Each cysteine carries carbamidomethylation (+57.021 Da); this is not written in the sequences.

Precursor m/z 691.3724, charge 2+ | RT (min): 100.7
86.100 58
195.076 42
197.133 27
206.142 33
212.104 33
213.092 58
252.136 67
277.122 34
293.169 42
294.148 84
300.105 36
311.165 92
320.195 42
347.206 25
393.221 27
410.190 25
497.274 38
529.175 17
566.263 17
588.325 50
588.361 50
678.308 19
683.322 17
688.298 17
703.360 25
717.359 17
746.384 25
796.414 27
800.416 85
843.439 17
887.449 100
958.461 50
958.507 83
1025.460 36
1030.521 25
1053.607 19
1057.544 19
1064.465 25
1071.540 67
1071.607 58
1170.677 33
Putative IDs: {"NPVIASPDVGGVTR": 0.90}
Elemental formula: C59H100N18O20
Calculated monoisotopic mass: 1380.7361 Da
Precursor mass error: -4.3 ppm
Matched intensity: 33%
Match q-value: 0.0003
Species: Helicobacter pylori
Observed mass: 1380.730 Da
Residues whose order the peaks leave open: N1-P2, D8-R14
Ions assigned:
ion	m/z
y7	703.36
y8	800.42
y9	887.45
y10	958.51
b2	212.10
b3	311.17
b2-NH3	195.08
b3-NH3	294.15

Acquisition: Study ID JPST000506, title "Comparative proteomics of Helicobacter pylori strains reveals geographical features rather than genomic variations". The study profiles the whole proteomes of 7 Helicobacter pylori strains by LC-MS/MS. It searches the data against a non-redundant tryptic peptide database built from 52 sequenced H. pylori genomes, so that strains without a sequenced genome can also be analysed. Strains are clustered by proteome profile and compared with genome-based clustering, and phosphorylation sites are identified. Sample conditions: organism: Helicobacter pylori. Protein cleavage by trypsin.